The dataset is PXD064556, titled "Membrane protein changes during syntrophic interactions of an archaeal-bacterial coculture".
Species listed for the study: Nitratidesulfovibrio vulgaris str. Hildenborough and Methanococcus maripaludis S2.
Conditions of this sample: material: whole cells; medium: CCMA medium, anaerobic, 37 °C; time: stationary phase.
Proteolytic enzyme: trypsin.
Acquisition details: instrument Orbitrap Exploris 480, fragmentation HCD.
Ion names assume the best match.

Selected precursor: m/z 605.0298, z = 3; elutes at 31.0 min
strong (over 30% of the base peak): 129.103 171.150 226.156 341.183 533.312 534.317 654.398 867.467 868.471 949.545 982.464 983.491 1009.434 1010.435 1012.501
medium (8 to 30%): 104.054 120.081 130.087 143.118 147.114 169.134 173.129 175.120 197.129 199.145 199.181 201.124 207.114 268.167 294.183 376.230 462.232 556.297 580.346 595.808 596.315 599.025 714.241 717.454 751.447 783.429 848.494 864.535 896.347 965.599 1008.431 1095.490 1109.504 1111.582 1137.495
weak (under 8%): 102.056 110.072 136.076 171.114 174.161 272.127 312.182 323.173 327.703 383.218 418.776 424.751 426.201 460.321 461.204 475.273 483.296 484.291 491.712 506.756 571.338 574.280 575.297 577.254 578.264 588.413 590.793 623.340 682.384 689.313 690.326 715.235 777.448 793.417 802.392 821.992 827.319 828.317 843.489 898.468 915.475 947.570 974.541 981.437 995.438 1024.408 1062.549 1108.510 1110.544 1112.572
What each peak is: y1 +K (147.114), y4 +LSL (460.321), y5 +K (588.413), y6 +E (717.454), y7 +M (848.494), y7++ (424.751), y8 +T (949.545), y8++ (475.273), y10++ +PL (580.346), y14++ (821.992), b2 +GI (171.114), b6 (654.398), b6++ (327.703), b7 +P (751.447), b7++ (376.230), b8 +L (864.535), b9++ +T (483.296), b14++ (777.448), y1-H2O (129.103), y1-NH3 (130.087), y10-H2O++ (571.338), b9-H2O (947.570), a2 (143.118), parent-H2O+++ (599.025), internal VRID (484.291), imm E (102.056), imm M (104.054)
Best match: GIVRIDPLTMEKLSLK
Confidence: low, 50%
Alternative assignments: GIVRIDPLTMEKLSIK, low, 50%
Precursor neutral mass: 1812.068 Da